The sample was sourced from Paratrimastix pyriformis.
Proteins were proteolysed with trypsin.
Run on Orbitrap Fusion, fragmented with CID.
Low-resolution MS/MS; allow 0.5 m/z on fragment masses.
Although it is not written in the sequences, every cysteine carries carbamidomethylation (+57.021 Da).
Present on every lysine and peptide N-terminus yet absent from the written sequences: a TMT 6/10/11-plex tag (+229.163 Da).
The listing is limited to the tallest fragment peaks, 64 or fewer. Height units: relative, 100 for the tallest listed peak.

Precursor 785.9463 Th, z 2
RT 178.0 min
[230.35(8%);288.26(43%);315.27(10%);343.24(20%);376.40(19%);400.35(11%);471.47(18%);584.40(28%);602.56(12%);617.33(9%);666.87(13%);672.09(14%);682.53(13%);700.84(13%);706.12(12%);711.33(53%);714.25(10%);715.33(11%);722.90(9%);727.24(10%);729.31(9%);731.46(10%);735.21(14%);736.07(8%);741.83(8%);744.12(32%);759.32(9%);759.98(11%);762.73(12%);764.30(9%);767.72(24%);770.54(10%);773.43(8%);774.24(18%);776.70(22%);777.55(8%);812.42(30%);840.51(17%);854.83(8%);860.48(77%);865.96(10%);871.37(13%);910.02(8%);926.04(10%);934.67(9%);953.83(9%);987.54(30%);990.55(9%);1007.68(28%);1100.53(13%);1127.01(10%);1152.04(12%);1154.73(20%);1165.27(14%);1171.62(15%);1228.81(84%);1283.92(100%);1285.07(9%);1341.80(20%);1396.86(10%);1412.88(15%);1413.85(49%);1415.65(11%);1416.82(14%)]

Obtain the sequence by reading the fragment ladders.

The 2+ precursor at m/z 785.9463 corresponds to a neutral mass of 1569.878 Da.

y series | from C-terminus | start H2O + H+ (19.018):
y2 288.26: +269.24 = a gap that may be L/I + R (this step gives no order)
y? 711.33: +423.07 = a stretch of undetermined residues
y? 840.51: +129.18 = E
y? 987.54: +147.03 = F
y? 1100.53: +112.99 = L/I
y? 1171.62: +71.09 = A
y? 1228.81: +57.19 = G
The gap from the last y ion to the whole peptide (MH+) is 342.08, which corresponds to L/I with the terminal +229.16

In the b series, reading runs from the N-terminus and begins at a proton (1.007):
b1 343.24: +342.23 = L/I with the terminal +229.16
b2 400.35: +57.11 = G
b3 471.47: +71.12 = A
b4 584.40: +112.93 = L/I
b5 731.46: +147.06 = F
b6 860.48: +129.02 = E
b7 1007.68: +147.20 = F
b8 1154.73: +147.05 = F
b9 1283.92: +129.19 = E
b10 1396.86: +112.94 = L/I
From: last b ion; to: whole peptide (MH+ - H2O); difference: 156.01 = R

Peptide: IGALFEFFELR | calculated mass: 1569.876 Da. The mass differences alone cannot distinguish L from I.

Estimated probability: 99%
Fragment assignments: 288.26 [y_2], 711.33 [y_5], 840.51 [y_6], 987.54 [y_7], 1100.53 [y_8], 1171.62 [y_9], 1228.81 [y_10], 343.24 [b_1], 400.35 [b_2], 471.47 [b_3], 584.40 [b_4], 731.46 [b_5], 860.48 [b_6], 1007.68 [b_7], 1154.73 [b_8], 1283.92 [b_9], 1396.86 [b_10], 315.27 [a_1], 1285.07 [b_9 13C]